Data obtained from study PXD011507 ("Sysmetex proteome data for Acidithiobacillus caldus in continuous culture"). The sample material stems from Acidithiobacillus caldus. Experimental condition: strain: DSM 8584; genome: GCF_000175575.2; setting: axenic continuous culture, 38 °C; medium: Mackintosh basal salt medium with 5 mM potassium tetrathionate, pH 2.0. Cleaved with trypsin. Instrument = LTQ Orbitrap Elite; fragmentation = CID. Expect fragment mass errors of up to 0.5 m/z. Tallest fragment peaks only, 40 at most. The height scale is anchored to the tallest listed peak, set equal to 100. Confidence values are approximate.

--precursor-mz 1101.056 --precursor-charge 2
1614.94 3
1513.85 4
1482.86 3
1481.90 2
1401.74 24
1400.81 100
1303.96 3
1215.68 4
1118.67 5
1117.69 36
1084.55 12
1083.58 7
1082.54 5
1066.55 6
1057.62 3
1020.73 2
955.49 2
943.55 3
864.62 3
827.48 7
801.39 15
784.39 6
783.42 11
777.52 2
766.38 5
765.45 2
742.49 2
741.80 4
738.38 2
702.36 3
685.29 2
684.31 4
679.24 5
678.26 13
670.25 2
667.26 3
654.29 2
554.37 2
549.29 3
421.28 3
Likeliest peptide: VNDEETLPGEPGVDIYNLVK
P(correct): 0.90
Modifications: none | Molecular formula: C97H153N23O35 | Calculated monoisotopic mass: 2200.0899 Da | Backbone bonds with an ion: 7 of 19 | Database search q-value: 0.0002 | Stretches of unproven order: V1-E5, P8-G9, G12-V13, D14-K20
Peak annotations: b6-18 = 670.25, b7-18 = 783.42, b7 = 801.39, y7 = 864.62, b9 = 955.49, y9 = 1020.73, b10-18 = 1066.55, b10 = 1084.55, y10 = 1117.69, y10 iso1 = 1118.67, y13 = 1400.81, y13 iso1 = 1401.74, y14 = 1513.85, y15 = 1614.94